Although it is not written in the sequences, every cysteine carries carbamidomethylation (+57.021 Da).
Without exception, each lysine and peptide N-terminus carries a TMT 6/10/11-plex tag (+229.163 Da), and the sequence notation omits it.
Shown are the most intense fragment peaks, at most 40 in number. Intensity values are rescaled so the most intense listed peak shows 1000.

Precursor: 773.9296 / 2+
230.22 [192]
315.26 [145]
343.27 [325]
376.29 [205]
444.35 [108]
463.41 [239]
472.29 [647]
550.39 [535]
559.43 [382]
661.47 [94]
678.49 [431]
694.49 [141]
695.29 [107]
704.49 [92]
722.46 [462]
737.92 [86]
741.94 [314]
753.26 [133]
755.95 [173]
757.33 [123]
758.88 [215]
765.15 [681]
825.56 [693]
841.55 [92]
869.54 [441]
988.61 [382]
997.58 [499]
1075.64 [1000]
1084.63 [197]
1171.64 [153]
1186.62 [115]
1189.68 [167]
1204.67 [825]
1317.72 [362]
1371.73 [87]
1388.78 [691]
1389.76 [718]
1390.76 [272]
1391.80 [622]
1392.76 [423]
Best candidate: LESYFQSSK [very high, 99%]
Calculated monoisotopic mass: 1545.8445 Da
Error: +0.1 ppm
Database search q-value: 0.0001
Neutral mass: 1545.845 Da
Order not fixed by the main ion series: none
Identified fragments:
230.22 [192] "none"
315.26 [145] "a(1)"
343.27 [325] "b(1)"
376.29 [205] "y(1)"
444.35 [108] "a(2)"
463.41 [239] "y(2)"
472.29 [647] "b(2)"
550.39 [535] "y(3)"
559.43 [382] "b(3)"
661.47 [94] "y(4)-NH3"
678.49 [431] "y(4)"
694.49 [141] "a(4)"
695.29 [107] "none"
704.49 [92] "b(4)-H2O"
722.46 [462] "b(4)"
737.92 [86] "none"
741.94 [314] "none"
753.26 [133] "none"
755.95 [173] "none"
757.33 [123] "none"
758.88 [215] "none"
765.15 [681] "parent-H2O 2+"
825.56 [693] "y(5)"
841.55 [92] "a(5)"
869.54 [441] "b(5)"
988.61 [382] "y(6)"
997.58 [499] "b(6)"
1075.64 [1000] "y(7)"
1084.63 [197] "b(7)"
1171.64 [153] "b(8)"
1186.62 [115] "y(8)-H2O"
1189.68 [167] "none"
1204.67 [825] "y(8)"
1317.72 [362] "none"
1371.73 [87] "none"
1388.78 [691] "none"
1389.76 [718] "none"
1390.76 [272] "none"
1391.80 [622] "none"
1392.76 [423] "none"

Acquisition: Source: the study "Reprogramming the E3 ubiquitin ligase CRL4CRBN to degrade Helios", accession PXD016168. The sample analysed here came from Homo sapiens. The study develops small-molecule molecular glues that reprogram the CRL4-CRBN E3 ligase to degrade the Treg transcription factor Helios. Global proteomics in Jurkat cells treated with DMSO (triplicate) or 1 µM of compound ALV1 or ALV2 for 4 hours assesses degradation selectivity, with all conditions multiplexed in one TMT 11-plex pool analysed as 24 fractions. Conditions of this sample: run type: fraction series; strain: Jurkat; material: cells; health: T-cell acute lymphoblastic leukemia cell line; time: 4 hours; tmt channels: vehicle (DMSO) x3, ALV1 1 µM, ALV2 1 µM; fraction: 14. Protein digestion was performed with trypsin. Recorded with CID fragmentation (instrument: Orbitrap Fusion Lumos). Fragment m/z values are accurate only to about 0.5.